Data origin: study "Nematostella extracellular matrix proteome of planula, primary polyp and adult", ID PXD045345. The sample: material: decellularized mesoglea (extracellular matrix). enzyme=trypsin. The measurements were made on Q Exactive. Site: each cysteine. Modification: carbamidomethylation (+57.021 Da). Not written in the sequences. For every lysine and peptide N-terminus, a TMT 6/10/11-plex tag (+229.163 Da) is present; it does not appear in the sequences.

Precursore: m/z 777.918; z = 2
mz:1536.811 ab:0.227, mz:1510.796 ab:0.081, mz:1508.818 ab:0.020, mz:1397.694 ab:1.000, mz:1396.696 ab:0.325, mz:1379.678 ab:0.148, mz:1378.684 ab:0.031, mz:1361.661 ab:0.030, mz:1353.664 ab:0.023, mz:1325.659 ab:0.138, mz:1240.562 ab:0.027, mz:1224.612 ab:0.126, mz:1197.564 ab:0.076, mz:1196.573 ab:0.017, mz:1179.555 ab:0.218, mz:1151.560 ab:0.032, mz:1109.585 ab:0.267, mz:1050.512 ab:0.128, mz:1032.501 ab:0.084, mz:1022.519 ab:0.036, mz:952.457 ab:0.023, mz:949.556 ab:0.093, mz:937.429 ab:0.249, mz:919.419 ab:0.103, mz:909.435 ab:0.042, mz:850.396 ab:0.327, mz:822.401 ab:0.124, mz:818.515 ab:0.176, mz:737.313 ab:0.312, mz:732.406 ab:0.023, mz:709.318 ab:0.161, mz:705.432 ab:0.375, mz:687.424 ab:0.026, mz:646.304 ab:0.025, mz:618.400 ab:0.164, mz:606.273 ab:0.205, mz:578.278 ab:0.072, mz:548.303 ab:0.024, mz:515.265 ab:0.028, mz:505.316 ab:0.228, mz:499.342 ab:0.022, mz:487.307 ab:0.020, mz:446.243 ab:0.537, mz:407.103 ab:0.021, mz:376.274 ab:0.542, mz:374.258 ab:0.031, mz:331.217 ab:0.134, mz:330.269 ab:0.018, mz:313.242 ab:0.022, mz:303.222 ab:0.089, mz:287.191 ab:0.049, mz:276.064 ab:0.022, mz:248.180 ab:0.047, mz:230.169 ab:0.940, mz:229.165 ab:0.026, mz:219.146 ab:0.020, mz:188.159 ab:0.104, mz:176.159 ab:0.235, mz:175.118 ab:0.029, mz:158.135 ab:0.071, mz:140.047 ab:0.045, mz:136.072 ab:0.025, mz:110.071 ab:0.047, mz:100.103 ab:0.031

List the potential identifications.
#1 TDCMLSLEK (prob. 99%)

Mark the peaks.
230.17 → intact tag
276.06 → int(DC)
303.22 → a(1)+
331.22 → b(1)+
376.27 → y(1)+
407.10 → int(DCM)
446.24 → b(2)+
487.31 → y(2)-H2O+
505.32 → y(2)+
578.28 → a(3)+
606.27 → b(3)+
618.40 → y(3)+
687.42 → y(4)-H2O+
705.43 → y(4)+
709.32 → a(4)+
737.31 → b(4)+
818.52 → y(5)+
822.40 → a(5)+
850.40 → b(5)+
909.44 → a(6)+
919.42 → b(6)-H2O+
937.43 → b(6)+
949.56 → y(6)+
1022.52 → a(7)+
1032.50 → b(7)-H2O+
1050.51 → b(7)+
1109.59 → y(7)+
1151.56 → a(8)+
1179.56 → b(8)+
1224.61 → y(8)+

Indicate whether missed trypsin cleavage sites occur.
Missed sites: 0.